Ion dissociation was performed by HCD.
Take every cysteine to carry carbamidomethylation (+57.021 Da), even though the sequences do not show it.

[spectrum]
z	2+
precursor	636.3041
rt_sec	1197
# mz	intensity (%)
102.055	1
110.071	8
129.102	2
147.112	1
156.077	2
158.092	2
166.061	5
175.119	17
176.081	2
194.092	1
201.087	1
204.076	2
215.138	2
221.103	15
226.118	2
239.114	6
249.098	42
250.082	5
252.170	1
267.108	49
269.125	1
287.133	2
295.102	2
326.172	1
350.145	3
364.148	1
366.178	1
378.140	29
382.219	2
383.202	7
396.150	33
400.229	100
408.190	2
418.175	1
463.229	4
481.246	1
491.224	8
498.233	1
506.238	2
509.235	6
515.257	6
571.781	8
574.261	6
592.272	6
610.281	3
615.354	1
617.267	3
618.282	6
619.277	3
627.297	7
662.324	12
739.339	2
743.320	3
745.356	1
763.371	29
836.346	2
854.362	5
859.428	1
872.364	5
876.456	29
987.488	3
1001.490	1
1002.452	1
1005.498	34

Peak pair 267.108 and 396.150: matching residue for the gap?
That is a gap of 129.042, so it matches glutamate (E) (residue mass 129.043).

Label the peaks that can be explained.
- y3, 400.229
- b2, 267.108
- b2-H2O, 249.098
- y8, 1005.498
- b3, 396.150
- b3-H2O, 378.140
- y7, 876.456
- y6, 763.371
- y1, 175.119
- y5, 662.324
- y9++, 571.781
- H immonium, 110.071
- b4-H2O, 491.224
- parent-H2O++, 627.297
- y3-NH3, 383.202
- b5-H2O, 592.272
- y4, 515.257
- b4, 509.235
- a2, 239.114
- b7-H2O, 854.362
- y8-H2O, 987.488
- b5, 610.281
- y3-H2O, 382.219
- int(PQ), 226.118
- y1-NH3, 158.092
- b6-H2O, 739.339
- int(LT), 215.138
- y4-NH3, 498.233
- y6-H2O, 745.356
- a1, 102.055
- int(TFD), 364.148
- y7-NH3, 859.428

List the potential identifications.
EHELTFDPQR (very strong, 99%)